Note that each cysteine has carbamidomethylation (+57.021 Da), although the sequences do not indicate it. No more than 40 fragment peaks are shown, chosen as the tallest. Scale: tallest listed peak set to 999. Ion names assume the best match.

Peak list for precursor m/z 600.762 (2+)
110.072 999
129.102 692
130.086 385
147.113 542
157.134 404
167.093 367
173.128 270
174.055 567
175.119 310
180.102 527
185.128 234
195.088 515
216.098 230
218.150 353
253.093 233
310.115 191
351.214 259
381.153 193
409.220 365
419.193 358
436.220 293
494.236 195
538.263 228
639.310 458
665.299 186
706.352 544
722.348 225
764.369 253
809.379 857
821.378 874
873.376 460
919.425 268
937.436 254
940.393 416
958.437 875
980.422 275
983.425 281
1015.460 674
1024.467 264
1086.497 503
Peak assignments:
  175.12 y1
  940.39 y7
  639.31 b6-CH4SO
Candidates: {"LM[Oxidation]NDVNCYR": 0.90}
Monoisotopic mass: 1199.5063 Da | Backbone bonds with an ion: 2 of 8 | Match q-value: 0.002 | Observed mass: 1199.509 Da

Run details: The study's record names Spodoptera frugiperda and Trichoplusia ni. Recorded for this sample: strain: Sf21; material: cells; extract: tryptic peptides, high pH reversed-phase prefractionated; method: MaxQuant Andromeda peak list, HCD FTMS. Protease used: trypsin. These are deconvoluted peaks, so an ion of higher charge, the precursor included, can appear at its 1+ m/z.